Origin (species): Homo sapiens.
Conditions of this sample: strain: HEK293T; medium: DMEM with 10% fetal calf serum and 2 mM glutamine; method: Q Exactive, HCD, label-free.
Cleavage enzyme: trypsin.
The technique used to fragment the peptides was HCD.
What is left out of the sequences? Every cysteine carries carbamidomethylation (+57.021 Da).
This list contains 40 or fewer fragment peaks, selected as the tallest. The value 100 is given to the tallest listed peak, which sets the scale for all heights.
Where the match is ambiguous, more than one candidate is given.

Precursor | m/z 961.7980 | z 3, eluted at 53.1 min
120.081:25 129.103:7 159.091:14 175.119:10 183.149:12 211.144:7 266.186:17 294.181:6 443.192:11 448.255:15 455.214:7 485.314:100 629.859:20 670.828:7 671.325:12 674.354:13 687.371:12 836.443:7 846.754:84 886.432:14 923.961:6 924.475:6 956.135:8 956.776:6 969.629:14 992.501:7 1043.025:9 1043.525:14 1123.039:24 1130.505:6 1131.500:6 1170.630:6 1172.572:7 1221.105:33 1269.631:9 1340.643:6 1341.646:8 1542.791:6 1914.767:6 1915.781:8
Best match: [Gln->pyro-Glu]-QSFPPVCTHNMLDDSSDPILTTIRR
Certainty: 0.90
Runners-up: none found
Modified residues: cyclisation to pyroglutamate on the N-terminus | Calculated monoisotopic mass: 2882.3691 Da | Error: +1.1 ppm | Bonds covered: 11 of 24 | Neutral mass: 2882.372 Da | Residues whose order the peaks leave open: Q1-F3, N10-D13, S15-D17, P18-R24
Matched peaks: Imm-F = 120.081 | y_1+ = 175.119 | PI-CO internal = 183.149 | PI internal = 211.144 | PPV internal = 294.181 | b_4+ = 443.192 | y_8++ = 485.314 | y_11++ = 629.859 | y_12++ = 687.371 | y_22+++ = 846.754 | y_16++ = 923.961 | y_8+ = 969.629 | y_17++ = 992.501 | y_18++ = 1043.025 | y_18++ iso1 = 1043.525 | y_19++ = 1123.039 | y_20++ = 1172.572 | y_21++ = 1221.105 | y_22++ = 1269.631 | b_17+ = 1914.767 | b_17+ iso1 = 1915.781